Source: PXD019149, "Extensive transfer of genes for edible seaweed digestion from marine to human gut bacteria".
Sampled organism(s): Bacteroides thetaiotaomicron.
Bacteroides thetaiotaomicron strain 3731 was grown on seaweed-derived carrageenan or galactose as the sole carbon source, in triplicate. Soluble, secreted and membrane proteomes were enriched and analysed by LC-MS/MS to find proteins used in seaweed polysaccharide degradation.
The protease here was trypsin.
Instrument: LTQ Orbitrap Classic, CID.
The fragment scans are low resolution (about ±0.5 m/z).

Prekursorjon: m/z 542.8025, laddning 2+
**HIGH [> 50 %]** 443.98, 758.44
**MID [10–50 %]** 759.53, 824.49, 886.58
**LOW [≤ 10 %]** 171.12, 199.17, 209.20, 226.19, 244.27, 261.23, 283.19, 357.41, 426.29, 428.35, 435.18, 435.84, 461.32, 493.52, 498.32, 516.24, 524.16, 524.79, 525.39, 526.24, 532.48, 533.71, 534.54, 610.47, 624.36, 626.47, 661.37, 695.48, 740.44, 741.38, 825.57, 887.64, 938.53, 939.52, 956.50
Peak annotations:
mz,ion
261.23,y2
461.32,y4
532.48,y5
758.44,y7
886.58,y8
443.98,y8 2+
493.52,y9 2+
695.48,b7
824.49,b8
938.53,b9
740.44,y7-H2O
525.39,a5
759.53,y7 isotope
825.57,b8 isotope
887.64,y8 isotope
Putative peptide: VVKPEAAENK - firm, 99%
Modifications: none | Explained intensity: 82% | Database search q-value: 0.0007 | Protein match: Sigma-54 modulation protein (BT_2741, Q8A462) | Protein's organism: Bacteroides thetaiotaomicron | Order taken from the database: P4-E5